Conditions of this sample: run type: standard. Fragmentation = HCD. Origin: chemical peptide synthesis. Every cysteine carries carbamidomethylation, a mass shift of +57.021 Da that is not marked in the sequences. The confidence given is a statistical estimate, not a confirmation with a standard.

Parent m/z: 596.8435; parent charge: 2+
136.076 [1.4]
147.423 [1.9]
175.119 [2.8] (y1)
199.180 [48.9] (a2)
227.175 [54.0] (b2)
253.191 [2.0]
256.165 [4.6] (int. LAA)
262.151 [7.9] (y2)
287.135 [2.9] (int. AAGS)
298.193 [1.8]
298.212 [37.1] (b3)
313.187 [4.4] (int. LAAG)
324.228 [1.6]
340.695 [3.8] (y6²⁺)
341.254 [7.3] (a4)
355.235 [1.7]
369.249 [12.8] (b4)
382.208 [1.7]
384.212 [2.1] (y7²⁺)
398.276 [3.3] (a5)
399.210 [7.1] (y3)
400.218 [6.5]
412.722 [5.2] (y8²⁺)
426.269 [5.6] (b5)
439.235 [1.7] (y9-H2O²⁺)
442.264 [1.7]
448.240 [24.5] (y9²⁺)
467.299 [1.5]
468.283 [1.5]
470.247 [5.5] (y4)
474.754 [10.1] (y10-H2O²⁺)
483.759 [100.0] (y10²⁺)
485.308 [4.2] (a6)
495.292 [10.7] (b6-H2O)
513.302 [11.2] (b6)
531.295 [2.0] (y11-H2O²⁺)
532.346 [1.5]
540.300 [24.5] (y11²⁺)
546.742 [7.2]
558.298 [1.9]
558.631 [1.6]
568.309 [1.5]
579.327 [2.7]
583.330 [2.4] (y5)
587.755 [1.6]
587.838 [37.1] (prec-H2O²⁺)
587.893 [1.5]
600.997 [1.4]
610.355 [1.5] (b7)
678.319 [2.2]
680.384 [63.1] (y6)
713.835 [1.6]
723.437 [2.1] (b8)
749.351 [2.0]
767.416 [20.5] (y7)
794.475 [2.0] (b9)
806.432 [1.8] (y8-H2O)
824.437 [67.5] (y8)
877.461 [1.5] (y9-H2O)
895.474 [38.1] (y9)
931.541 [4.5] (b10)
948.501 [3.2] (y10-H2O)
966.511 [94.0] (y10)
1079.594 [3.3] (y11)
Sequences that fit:
#1 LLAAGSPLAHSR (near certain)
Mods: none
Elemental formula: C52H89N17O15
Explained intensity: 94%
Bonds covered: 11 of 11
Order not fixed by the main ion series: none